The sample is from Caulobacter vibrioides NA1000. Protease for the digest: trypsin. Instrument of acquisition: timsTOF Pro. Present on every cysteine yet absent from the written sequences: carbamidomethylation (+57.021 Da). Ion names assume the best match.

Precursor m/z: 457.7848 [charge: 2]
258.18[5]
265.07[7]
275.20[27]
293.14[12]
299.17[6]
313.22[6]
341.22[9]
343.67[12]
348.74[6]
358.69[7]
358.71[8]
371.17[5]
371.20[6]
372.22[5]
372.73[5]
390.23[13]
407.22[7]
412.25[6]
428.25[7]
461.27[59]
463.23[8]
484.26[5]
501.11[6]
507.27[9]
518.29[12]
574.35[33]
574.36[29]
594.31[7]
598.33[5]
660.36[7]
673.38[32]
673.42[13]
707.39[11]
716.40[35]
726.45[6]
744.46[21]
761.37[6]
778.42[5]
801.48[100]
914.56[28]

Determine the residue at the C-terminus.
Lysine, written K.

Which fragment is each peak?
275.20  y2 +KK
390.23  y3 +D
461.27  y4 +A
574.36  y5 +L
673.42  y6 +V
744.46  y7 +A
372.73  y7 2+
801.48  y8 +G
341.22  b4
258.18  y2-NH3
372.22  y3-H2O
726.45  y7-H2O
313.22  a4
914.56  p
428.25  internal LADK

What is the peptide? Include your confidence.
{"IGAVLADKK": 0.99}